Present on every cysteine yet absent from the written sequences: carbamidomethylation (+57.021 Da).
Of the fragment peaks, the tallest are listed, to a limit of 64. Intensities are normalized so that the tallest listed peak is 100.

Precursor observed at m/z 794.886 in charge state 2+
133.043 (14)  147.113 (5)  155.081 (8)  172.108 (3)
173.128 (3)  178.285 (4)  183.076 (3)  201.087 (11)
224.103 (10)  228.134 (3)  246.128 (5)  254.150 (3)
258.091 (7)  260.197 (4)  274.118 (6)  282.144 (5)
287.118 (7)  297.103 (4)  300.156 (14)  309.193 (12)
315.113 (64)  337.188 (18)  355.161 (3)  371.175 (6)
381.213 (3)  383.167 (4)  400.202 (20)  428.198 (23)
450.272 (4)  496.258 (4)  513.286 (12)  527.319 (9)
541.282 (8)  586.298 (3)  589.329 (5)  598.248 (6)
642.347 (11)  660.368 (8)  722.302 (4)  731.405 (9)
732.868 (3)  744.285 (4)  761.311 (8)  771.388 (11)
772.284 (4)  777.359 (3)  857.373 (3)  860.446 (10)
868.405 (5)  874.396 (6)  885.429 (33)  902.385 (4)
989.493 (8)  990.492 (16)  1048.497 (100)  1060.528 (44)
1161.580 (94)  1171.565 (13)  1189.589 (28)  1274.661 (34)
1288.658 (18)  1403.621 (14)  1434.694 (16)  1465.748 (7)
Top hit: GPCIIYNEDN(-17.03)GIIK
Estimated probability: 70%
Other possibilities: none found
Peak annotations:
y1	147.113
y2	260.197
y5	527.319
y6	642.347
y7	771.388
y8	885.429
y9	1048.497
y10	1161.580
y11	1274.661
y12	1434.694
b2	155.081
b3	315.113
b4	428.198
b5	541.282
y8-17	868.405
b3-18	297.103
a3	287.118
a4	400.202
a5	513.286
internal PC	258.091
internal PCI	371.175
internal N(-17.03)GII	381.213
C(cam) immonium	133.043

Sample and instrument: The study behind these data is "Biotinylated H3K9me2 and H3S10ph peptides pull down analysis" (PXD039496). The biological source of the sample is Mus musculus. Experimental condition: strain: EGFP-SSC cell line; material: spermatogonial stem cell lysate; treatment: H3S10ph peptide bait; time: 48 h differentiation co-culture; extract: biotin-streptavidin peptide pull-down, on-bead digest. The enzyme used for digestion was trypsin. Instrument of acquisition: Orbitrap Fusion Lumos. Note that fragments of known charge are reported as if singly charged.